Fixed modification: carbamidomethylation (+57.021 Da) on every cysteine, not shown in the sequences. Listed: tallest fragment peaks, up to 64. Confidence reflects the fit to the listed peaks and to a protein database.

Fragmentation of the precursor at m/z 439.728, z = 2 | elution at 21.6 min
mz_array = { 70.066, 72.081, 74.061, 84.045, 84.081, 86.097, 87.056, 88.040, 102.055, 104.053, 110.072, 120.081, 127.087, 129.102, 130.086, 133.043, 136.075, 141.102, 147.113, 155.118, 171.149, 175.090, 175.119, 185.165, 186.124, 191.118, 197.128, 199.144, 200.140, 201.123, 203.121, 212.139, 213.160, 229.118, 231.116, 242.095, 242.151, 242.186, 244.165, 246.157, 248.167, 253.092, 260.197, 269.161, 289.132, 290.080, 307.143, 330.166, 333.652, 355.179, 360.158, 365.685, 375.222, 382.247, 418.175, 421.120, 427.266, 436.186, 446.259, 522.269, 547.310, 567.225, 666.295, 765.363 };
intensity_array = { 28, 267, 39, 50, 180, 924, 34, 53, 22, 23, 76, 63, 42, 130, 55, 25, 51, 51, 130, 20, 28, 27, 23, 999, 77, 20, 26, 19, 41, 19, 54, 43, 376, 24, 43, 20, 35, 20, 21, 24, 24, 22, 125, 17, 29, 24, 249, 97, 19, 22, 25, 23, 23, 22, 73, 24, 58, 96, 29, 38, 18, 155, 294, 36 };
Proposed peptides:
  LVVMECK	firm, 99%
Modifications: only the fixed ones | Theoretical neutral mass: 877.4401 Da | Intensity explained: 76% | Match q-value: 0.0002 | Protein match: non-specific serine/threonine protein kinase (PSYICH_LOCUS4557, A0A9P0CR31) | Neutral mass: 877.441 Da
Assignments: 147.113 = y1; 307.143 = y2; 436.186 = y3; 567.225 = y4; 666.295 = y5; 333.652 = y5^2; 765.363 = y6; 213.160 = b2; 129.102 = y1-H2O; 130.086 = y1-NH3; 289.132 = y2-H2O; 418.175 = y3-H2O; 185.165 = a2; 171.149 = VV-CO internal; 199.144 = VV internal; 203.121 = VM-CO internal; 231.116 = VM internal; 290.080 = EC internal; 360.158 = VME internal; 421.120 = MEC internal; 72.081 = immonium V; 84.045 = immonium E-H2O; 84.081 = immonium K-NH3; 86.097 = immonium L/I; 102.055 = immonium E; 104.053 = immonium M; 133.043 = immonium C(cam)

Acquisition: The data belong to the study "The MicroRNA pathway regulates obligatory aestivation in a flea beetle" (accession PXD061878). Taxon: Psylliodes chrysocephalus. Recorded for this sample: material: whole body, adult females (pool of 4). Protease used: trypsin. Instrument: Q Exactive (fragmentation by HCD).